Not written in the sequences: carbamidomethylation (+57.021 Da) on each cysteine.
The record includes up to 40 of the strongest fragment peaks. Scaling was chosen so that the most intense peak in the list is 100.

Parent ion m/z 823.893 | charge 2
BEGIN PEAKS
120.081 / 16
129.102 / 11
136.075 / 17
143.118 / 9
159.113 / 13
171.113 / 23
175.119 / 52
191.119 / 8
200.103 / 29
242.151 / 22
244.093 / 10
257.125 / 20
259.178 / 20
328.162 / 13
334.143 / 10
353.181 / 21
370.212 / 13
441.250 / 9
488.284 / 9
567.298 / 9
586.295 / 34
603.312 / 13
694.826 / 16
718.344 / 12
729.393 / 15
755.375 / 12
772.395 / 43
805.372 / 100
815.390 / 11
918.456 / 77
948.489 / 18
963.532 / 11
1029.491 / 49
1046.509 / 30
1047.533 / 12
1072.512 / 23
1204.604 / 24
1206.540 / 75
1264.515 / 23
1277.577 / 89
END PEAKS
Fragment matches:
y1 +R 175.119
y4 +S(fo)VV 488.284
y5 +D 603.312
y6 +D 718.344
y7 +S 805.372
y8 +L 918.456
y9 +Q 1046.509
y10 +C 1206.540
y11 +A 1277.577
b2 +LG 171.113
b3 +A 242.151
b4 +Q 370.212
b5 +A 441.250
y5-NH3 586.295
y9-NH3 1029.491
b4-NH3 353.181
a2 143.118
prec-NH3++ 815.390
AQ internal 200.103
GAQ internal 257.125
GAQA internal 328.162
Ranking:
1) LGAQACQLSDDS(fo)VVR | 0.85
Modified residues: formylation on S12; Elemental formula: C66H111N21O26S; Theoretical neutral mass: 1645.7730 Da; Explained intensity: 70%; Backbone bonds with an ion: 11 of 14; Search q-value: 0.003; Neutral mass: 1645.771 Da; Residues whose order the peaks leave open: L1-G2, S12-V14

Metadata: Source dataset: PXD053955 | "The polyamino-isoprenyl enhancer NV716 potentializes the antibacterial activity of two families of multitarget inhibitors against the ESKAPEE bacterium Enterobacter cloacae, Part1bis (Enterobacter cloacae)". The sample was taken from Enterobacter cloacae. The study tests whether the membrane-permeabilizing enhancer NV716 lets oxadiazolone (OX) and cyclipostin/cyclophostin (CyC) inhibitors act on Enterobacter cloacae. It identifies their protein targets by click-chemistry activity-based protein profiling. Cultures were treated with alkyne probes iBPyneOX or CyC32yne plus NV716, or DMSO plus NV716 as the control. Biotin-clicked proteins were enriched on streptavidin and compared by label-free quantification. Conditions of this sample: strain: ATCC 23355; material: cell lysate; extract: streptavidin enrichment of click-labelled proteins. Protein digestion was performed with trypsin. Instrument = Q Exactive Plus. Peaks come from MaxQuant's processed lists, in which most multiply charged fragments are given as 1+.